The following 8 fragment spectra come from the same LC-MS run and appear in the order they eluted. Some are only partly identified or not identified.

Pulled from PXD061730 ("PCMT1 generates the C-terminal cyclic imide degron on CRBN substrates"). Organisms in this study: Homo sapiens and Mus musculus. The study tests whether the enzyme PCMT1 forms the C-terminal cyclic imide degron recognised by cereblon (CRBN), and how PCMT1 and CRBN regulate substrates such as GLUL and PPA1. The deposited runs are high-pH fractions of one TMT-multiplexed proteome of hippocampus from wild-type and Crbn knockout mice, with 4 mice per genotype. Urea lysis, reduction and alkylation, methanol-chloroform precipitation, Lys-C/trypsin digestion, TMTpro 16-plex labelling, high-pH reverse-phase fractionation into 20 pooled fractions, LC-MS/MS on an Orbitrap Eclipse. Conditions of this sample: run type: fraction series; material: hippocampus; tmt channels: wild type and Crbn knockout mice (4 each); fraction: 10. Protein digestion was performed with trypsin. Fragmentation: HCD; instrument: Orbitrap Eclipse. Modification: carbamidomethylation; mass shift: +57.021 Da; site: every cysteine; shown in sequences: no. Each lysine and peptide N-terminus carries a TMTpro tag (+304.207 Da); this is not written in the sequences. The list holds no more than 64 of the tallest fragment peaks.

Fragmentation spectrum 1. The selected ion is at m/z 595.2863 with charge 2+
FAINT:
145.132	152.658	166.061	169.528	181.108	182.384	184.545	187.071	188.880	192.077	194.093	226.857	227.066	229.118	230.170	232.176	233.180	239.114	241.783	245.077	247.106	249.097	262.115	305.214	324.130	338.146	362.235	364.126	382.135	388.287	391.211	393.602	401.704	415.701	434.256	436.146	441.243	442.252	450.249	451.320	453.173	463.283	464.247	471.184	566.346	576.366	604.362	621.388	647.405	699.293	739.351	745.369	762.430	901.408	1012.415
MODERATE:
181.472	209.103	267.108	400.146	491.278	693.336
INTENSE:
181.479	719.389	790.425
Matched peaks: 181.11 -> int(AH-CO), 187.07 -> int(DA), 209.10 -> int(AH), 229.12 -> int(ID), 239.11 -> int(HE-CO), 245.08 -> y2-H2O, 249.10 -> int(HE-H2O), 267.11 -> int(HE), 305.21 -> whole tag, 324.13 -> int(DAH), 338.15 -> int(AHE), 362.24 -> b1, 382.14 -> y3-H2O, 400.15 -> y3, 453.17 -> y4-H2O, 463.28 -> a2, 464.25 -> b6++, 471.18 -> y4, 491.28 -> b2, 576.37 -> a3, 604.36 -> b3, 699.29 -> y6, 719.39 -> b4, 762.43 -> a5, 790.43 -> b5
Possible sequences:
* GEIDAHED (0.99)
PTMs: only the fixed ones | Molecular formula: C43[13C]7H77N11[15N]2O20 | Error: -0.2 ppm | Bonds covered: 6 of 7 | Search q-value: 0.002 | Order taken from the database: E7-D8

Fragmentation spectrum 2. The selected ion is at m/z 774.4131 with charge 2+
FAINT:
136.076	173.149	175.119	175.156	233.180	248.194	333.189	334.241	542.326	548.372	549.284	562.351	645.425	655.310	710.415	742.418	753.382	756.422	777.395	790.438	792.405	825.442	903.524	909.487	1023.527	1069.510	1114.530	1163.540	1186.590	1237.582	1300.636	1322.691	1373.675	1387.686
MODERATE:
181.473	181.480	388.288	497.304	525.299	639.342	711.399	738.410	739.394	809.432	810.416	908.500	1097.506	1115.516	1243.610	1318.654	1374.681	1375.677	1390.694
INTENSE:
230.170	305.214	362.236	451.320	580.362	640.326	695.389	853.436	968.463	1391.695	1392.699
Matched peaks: 136.08 -> immonium Y, 305.21 -> whole tag, 334.24 -> a1, 362.24 -> b1, 451.32 -> y1, 497.30 -> a2, 525.30 -> b2, 562.35 -> y2-H2O, 580.36 -> y2, 640.33 -> b3, 695.39 -> y3, 711.40 -> a4, 739.39 -> b4, 792.41 -> y4-NH3, 809.43 -> y4, 825.44 -> a5, 853.44 -> b5, 908.50 -> y5, 968.46 -> b6, 1023.53 -> y6, 1069.51 -> a7, 1097.51 -> b7, 1186.59 -> y7
Possible sequences:
* GYN(deam)VNDEK (0.95)
PTMs: deamidation on N3 | Molecular formula: C55[13C]14H108N12[15N]4O23 | Error: -0.5 ppm | Bonds covered: 7 of 7 | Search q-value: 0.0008 | Order taken from the database: none

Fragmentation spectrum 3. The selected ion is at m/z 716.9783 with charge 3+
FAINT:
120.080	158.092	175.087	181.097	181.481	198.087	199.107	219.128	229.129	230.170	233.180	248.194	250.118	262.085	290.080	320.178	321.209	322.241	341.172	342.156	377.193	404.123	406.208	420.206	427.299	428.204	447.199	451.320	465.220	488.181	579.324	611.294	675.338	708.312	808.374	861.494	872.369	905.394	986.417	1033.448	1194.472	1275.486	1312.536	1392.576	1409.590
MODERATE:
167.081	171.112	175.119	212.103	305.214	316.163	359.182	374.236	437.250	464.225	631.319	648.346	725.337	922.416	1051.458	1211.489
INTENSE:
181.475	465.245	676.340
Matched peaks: 120.08 -> immonium F, 158.09 -> y1-NH3, 171.11 -> int(PT-CO), 175.12 -> y1, 181.10 -> int(PT-H2O), 199.11 -> int(PT), 212.10 -> int(PN), 262.09 -> int(TC), 290.08 -> int(CE), 305.21 -> whole tag, 359.18 -> y2-H2O, 377.19 -> y2, 404.12 -> int(CEN), 437.25 -> a1, 447.20 -> y3-NH3, 464.23 -> y3, 465.25 -> b1, 488.18 -> int(PTCE), 611.29 -> y4, 648.35 -> a3, 676.34 -> b3, 708.31 -> y5-NH3, 725.34 -> y5, 808.37 -> y6-CH4SO, 872.37 -> y6, 922.42 -> y7-CH4SO, 986.42 -> y7, 1051.46 -> y8-CH4SO, 1211.49 -> y9-CH4SO, 1275.49 -> y9, 1312.54 -> y10-CH4SO, 1409.59 -> y11-CH4SO
Possible sequences:
* CPNPTCENM(ox)NFSW(ox)R (0.90)
PTMs: oxidation on M9 and oxidation on W13 | Molecular formula: C83[13C]7H134N24[15N]2O29S3 | Error: -0.8 ppm | Bonds covered: 10 of 13 | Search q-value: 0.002 | Order taken from the database: P2-N3, P4-T5, C6-E7

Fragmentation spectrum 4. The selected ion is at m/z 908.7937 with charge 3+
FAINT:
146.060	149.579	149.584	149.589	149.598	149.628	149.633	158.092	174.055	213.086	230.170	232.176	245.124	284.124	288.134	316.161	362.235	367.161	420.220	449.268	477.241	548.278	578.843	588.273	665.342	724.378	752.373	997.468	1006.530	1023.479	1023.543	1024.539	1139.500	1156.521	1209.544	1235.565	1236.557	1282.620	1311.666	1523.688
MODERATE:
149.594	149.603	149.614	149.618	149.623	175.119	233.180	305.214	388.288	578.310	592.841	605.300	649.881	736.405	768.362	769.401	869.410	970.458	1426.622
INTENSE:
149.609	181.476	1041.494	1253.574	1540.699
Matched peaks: 158.09 -> y1-NH3, 175.12 -> y1, 213.09 -> int(PD), 245.12 -> y2-NH3, 284.12 -> int(PDA), 288.13 -> int(PW(kyn)), 305.21 -> whole tag, 316.16 -> y3-NH3, 362.24 -> b1, 420.22 -> y4, 449.27 -> b2, 477.24 -> y5, 548.28 -> y6, 578.31 -> b3, 588.27 -> y7-NH3, 592.84 -> b6++, 605.30 -> y7, 665.34 -> b4, 724.38 -> a5, 736.41 -> b8++, 752.37 -> b5, 768.36 -> y8, 869.41 -> y9, 970.46 -> y10, 1023.48 -> y11-H2O, 1041.49 -> y11, 1139.50 -> y12-NH3, 1156.52 -> y12, 1235.57 -> y13-H2O, 1236.56 -> y13-NH3, 1253.57 -> y13, 1426.62 -> y14-NH3, 1540.70 -> y15
Possible sequences:
* GSESSKPW(kyn)PDATTYGAGSASR (0.90)
PTMs: oxidation to kynurenine on W8 | Molecular formula: C104[13C]14H184N28[15N]4O41 | Error: -2.0 ppm | Bonds covered: 17 of 20 | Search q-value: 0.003 | Source protein: Thyroid hormone receptor-associated protein 3 (Thrap3, Q569Z6) | Residues: 216-236 | Protein's organism: Mus musculus | Order taken from the database: P7-W8, S18-S20

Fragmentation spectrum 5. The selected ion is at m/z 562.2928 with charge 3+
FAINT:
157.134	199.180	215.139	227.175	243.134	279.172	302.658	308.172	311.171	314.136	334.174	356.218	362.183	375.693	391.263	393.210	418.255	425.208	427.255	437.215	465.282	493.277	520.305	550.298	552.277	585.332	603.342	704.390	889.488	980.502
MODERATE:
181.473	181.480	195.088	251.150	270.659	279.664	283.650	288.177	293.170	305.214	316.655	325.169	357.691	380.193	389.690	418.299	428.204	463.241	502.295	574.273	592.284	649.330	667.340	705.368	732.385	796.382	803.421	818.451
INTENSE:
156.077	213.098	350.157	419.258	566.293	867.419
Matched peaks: 156.08 -> y1, 195.09 -> y2-H2O, 199.18 -> int(LL-CO), 213.10 -> y2, 215.14 -> int(LE-CO), 227.18 -> int(LL), 243.13 -> int(LE), 251.15 -> int(LH), 305.21 -> whole tag, 308.17 -> int(LHG), 350.16 -> y3, 356.22 -> int(LLE), 362.18 -> int(ELH-H2O), 380.19 -> int(ELH), 391.26 -> a1, 419.26 -> b1, 427.26 -> int(EALL), 437.22 -> int(ELHG), 463.24 -> y4, 493.28 -> int(LELH), 502.30 -> b2-CH4SO, 566.29 -> b2, 574.27 -> y5-H2O, 592.28 -> y5, 603.34 -> b3-CH4SO, 649.33 -> b3-H2O, 667.34 -> b3, 705.37 -> y6, 732.39 -> b4-CH4SO, 796.38 -> b4, 803.42 -> b5-CH4SO, 818.45 -> y7, 867.42 -> b5, 889.49 -> y8, 980.50 -> b6
Possible sequences:
* NM(ox)TEALLELHGH (0.99)
PTMs: oxidation on M2 | Molecular formula: C66[13C]7H118N18[15N]2O23S | Error: -0.5 ppm | Bonds covered: 11 of 11 | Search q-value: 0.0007 | Order taken from the database: none

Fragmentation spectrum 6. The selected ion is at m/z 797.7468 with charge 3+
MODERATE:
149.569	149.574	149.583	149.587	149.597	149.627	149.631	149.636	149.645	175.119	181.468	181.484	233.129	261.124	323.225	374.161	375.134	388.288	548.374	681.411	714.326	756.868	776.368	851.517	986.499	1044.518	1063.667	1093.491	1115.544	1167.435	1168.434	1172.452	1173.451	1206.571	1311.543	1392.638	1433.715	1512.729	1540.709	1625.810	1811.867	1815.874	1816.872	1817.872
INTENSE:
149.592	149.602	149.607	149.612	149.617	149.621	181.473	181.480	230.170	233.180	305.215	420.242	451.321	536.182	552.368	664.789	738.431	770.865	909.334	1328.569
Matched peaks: 305.22 -> whole tag, 374.16 -> int(GCR), 375.13 -> int(CDV), 420.24 -> b1, 451.32 -> y1, 536.18 -> int(PYCD), 552.37 -> y2, 664.79 -> b8++, 681.41 -> y3, 714.33 -> b9++, 738.43 -> y4, 770.87 -> b10++, 776.37 -> b4-NH3, 851.52 -> y5, 986.50 -> y14++, 1063.67 -> y7, 1311.54 -> b8-NH3, 1328.57 -> b8, 1512.73 -> a10, 1540.71 -> b10
Possible sequences:
* N(deam)GCRPYCDVLIGETK (0.99)
PTMs: deamidation on N1 | Molecular formula: C90[13C]14H169N23[15N]4O32S2 | Error: -1.4 ppm | Bonds covered: 8 of 14 | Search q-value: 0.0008 | Order taken from the database: G2-D8

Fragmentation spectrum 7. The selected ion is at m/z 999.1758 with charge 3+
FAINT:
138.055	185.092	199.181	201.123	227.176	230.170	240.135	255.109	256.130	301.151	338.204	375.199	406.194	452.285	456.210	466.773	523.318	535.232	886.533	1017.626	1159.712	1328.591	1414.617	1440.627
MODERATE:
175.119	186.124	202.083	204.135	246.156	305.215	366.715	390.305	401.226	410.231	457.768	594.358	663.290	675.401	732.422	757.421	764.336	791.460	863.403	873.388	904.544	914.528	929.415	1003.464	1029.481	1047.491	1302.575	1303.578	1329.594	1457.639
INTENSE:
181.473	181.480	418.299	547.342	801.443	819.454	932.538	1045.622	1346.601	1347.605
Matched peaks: 175.12 -> y1, 199.18 -> int(LI-CO), 201.12 -> int(SL), 202.08 -> int(SN), 227.18 -> int(LI), 246.16 -> y2, 301.15 -> int(SNV), 305.22 -> whole tag, 375.20 -> y3, 390.31 -> a1, 418.30 -> b1, 535.23 -> y4, 547.34 -> b2, 663.29 -> y5, 675.40 -> b3, 732.42 -> b4, 764.34 -> y6, 791.46 -> a5, 801.44 -> b5-H2O, 819.45 -> b5, 863.40 -> y7, 904.54 -> a6, 914.53 -> b6-H2O, 932.54 -> b6, 1017.63 -> a7, 1045.62 -> b7
Possible sequences:
* IEQGSLILSNVQPTDTMVTQCEAR at M+1 (0.75)
* IEQGSLILSN(deam)VQPTDTMVTQCEAR (0.20)
Source protein: Neural cell adhesion molecule L1 (L1cam, P11627) | Residues: 383-406 | Protein's organism: Mus musculus

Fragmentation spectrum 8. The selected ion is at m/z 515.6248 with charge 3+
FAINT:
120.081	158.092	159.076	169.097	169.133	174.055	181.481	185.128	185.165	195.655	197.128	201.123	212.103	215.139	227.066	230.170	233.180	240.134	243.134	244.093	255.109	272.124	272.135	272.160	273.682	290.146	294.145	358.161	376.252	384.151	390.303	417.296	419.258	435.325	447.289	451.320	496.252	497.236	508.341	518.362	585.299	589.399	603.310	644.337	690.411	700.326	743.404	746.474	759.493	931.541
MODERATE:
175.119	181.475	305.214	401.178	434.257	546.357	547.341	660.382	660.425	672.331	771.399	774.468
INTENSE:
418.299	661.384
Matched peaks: 158.09 -> y1-NH3, 159.08 -> int(SA), 175.12 -> y1, 185.13 -> int(AL), 215.14 -> int(LE-CO), 227.07 -> int(ED(-h2o)), 243.13 -> int(LE), 244.09 -> int(QD), 255.11 -> y2-NH3, 272.14 -> y2, 272.16 -> int(SAL), 305.21 -> whole tag, 384.15 -> y3-NH3, 390.30 -> a1, 401.18 -> y3, 418.30 -> b1, 496.25 -> y4-H2O, 497.24 -> y4-NH3, 518.36 -> a2, 546.36 -> b2, 585.30 -> y5, 661.38 -> b3, 672.33 -> y6, 746.47 -> a4, 771.40 -> y7, 774.47 -> b4
Possible sequences:
* LQDIVSALED(-h2o)R (0.80)
* LQDIVSALE(-h2o)DR (0.10)